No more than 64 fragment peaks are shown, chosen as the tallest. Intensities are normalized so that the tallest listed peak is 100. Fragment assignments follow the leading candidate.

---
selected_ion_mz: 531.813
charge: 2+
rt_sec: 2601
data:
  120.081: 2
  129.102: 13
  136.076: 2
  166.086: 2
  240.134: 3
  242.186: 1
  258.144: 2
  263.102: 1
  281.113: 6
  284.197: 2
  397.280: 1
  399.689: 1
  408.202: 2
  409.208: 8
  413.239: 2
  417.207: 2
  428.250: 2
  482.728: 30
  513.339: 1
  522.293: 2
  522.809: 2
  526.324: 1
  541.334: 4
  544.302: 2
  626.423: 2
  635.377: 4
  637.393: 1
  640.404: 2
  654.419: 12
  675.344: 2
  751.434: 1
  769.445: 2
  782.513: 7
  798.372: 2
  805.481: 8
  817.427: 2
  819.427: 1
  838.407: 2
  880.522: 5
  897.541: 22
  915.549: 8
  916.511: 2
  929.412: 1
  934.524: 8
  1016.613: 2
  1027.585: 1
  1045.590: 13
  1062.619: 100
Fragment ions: 120.081: imm. F | 166.086: y1 | 240.134: b2-18 | 258.144: b2 | 263.102: y2-18 | 281.113: y2 | 284.197: int(GIL) | 397.280: int(GILI) | 409.208: y3 | 413.239: int(EGIL) | 428.250: b4 | 513.339: a5 | 522.293: y4 | 522.809: parent-18^2 | 541.334: b5 | 626.423: a6 | 635.377: y5 | 637.393: b6-17 | 654.419: b6 | 782.513: b7 | 805.481: y7 | 880.522: b8-17 | 897.541: b8 | 916.511: y8-18 | 934.524: y8 | 1062.619: parent
Leading candidate: KEGILIKDF
Confidence: 99%
Also possible: none in contention
Modified residues: none | Formula: C50H83N11O14 | Monoisotopic mass: 1061.6121 Da | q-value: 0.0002 | Organism: Homo sapiens | Measured neutral mass: 1061.611 Da

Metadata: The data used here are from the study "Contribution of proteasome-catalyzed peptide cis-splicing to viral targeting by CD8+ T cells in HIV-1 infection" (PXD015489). The sample comes from Homo sapiens. Recorded for this sample: strain: C8166; material: T cell line cells; treatment: uninfected; extract: HLA class I-bound peptides (W6/32 immunoprecipitation). Which protease was used? None; the peptides were measured undigested. Instrument: Orbitrap Fusion Lumos.